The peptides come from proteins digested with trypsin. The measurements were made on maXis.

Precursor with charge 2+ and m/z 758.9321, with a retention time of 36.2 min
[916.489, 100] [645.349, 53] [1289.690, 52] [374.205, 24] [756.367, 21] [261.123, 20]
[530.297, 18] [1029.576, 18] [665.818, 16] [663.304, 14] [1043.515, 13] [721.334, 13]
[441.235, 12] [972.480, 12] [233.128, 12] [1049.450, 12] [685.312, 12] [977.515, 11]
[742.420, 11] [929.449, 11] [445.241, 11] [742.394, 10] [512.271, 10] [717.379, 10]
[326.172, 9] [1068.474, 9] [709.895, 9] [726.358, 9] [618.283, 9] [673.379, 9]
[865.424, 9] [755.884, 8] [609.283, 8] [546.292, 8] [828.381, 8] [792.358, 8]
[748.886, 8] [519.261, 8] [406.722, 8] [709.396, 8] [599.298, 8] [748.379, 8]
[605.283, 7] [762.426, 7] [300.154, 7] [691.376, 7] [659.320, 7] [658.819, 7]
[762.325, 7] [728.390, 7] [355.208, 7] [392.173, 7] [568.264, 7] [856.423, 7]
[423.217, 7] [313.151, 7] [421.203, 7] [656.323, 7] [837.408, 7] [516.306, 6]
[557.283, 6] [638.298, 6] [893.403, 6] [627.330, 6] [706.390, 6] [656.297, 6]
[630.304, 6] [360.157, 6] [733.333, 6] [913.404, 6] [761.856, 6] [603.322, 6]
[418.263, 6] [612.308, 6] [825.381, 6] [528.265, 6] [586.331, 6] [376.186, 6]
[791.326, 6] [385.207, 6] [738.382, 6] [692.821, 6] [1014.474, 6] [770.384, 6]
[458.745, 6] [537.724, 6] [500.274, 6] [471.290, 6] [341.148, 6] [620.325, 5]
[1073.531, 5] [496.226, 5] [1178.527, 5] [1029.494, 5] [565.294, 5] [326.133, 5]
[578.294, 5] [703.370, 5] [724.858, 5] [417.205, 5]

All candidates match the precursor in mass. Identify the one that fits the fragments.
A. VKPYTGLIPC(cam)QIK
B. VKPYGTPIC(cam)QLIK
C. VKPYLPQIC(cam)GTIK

C.

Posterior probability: 99%
Annotation:
418.263  y4
578.294  y5 +C(cam)
691.376  y6 +I
916.489  y8 +PQ
458.745  y8++
1029.576  y9 +L
1289.690  y11 +PY
645.349  y11++
709.396  y12++ +K
620.325  b11-H2O++
374.205  int PYL
709.895  y12++ iso1